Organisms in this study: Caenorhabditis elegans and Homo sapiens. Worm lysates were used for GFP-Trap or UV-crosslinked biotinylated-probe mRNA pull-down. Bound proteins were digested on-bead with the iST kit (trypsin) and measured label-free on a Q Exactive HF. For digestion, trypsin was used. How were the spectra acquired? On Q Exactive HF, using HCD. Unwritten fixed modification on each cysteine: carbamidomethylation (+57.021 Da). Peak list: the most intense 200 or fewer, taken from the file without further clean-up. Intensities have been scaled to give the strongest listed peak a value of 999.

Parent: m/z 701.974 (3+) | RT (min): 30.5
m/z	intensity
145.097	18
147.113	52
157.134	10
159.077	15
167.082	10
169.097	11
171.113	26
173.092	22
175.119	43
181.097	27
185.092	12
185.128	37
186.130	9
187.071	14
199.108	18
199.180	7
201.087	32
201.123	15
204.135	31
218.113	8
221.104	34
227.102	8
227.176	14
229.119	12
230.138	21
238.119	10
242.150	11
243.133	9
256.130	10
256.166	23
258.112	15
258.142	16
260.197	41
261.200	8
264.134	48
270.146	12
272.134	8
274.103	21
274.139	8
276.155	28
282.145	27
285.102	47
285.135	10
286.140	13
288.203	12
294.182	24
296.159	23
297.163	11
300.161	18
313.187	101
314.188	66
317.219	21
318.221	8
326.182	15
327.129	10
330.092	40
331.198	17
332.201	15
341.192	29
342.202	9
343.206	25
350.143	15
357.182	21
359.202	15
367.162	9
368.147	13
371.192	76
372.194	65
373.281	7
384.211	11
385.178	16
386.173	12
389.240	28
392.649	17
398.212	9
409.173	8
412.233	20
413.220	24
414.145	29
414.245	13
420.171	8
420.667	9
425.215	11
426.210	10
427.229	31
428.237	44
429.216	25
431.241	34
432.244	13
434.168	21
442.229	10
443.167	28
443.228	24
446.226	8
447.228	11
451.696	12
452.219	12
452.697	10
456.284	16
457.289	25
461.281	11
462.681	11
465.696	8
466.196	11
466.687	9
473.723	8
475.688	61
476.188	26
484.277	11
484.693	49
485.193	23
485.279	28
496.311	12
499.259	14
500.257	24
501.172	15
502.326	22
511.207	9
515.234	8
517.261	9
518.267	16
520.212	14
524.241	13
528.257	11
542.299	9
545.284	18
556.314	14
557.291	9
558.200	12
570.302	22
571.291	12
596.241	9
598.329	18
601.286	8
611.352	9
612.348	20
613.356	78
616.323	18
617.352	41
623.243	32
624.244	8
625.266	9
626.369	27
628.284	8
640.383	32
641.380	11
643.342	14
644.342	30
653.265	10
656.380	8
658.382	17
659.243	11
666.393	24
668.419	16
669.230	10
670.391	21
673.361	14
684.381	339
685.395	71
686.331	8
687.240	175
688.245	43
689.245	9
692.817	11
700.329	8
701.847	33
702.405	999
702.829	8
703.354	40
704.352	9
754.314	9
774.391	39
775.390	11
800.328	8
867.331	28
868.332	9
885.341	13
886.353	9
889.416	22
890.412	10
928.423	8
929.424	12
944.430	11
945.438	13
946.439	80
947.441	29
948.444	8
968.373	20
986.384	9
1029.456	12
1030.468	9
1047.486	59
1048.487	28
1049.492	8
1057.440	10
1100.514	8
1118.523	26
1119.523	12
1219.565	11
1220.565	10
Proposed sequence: M[Oxidation]HESGEPTTATGDASANHFK, probability 0.99
PTMs: oxidation on M1
Molecular formula: C86H130N26O34S
Monoisotopic mass: 2102.8963 Da
Explained intensity: 24%
Bond coverage: 17 of 19
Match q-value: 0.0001
Taxon: Caenorhabditis elegans
Annotation: 147.113 [y1]; 221.104 [b2-CH4SO]; 256.130 [internal TTA-H2O]; 274.103 [internal ESG]; 274.139 [internal TTA]; 285.102 [b2]; 294.182 [y2]; 371.192 [internal PTTA]; 392.649 [b7(2+)]; 414.145 [b3]; 431.241 [y3]; 432.244 [y3 13C]; 434.168 [b8-H2O(2+)]; 473.723 [y9(2+)]; 484.693 [b9-H2O(2+)]; 485.193 [b9-H2O(2+) 13C]; 501.172 [b4]; 520.212 [b10-H2O(2+)]; 528.257 [y4-NH3]; 545.284 [y4]; 558.200 [b5]; 601.286 [y12-H2O(2+)]; 616.323 [y5]; 623.243 [b6-CH4SO]; 624.244 [b6-CH4SO 13C]; 659.243 [a6]; 669.230 [b6-H2O]; 686.331 [y6-NH3]; 687.240 [b6]; 688.245 [b6 13C]; 689.245 [b6 13C2]; 700.329 [y14-H2O(2+)]; 774.391 [y7]; 775.390 [y7 13C]; 867.331 [b8-H2O]; 868.332 [b8-H2O 13C]; 885.341 [b8]; 889.416 [y8]; 890.412 [y8 13C]; 928.423 [y9-H2O]; 946.439 [y9]; 947.441 [y9 13C]; 948.444 [y9 13C2]; 968.373 [b9-H2O]; 986.384 [b9]; 1047.486 [y10]; 1048.487 [y10 13C]; 1049.492 [y10 13C2]; 1100.514 [y11-H2O]; 1118.523 [y11]; 1119.523 [y11 13C]; 1219.565 [y12]; 1220.565 [y12 13C]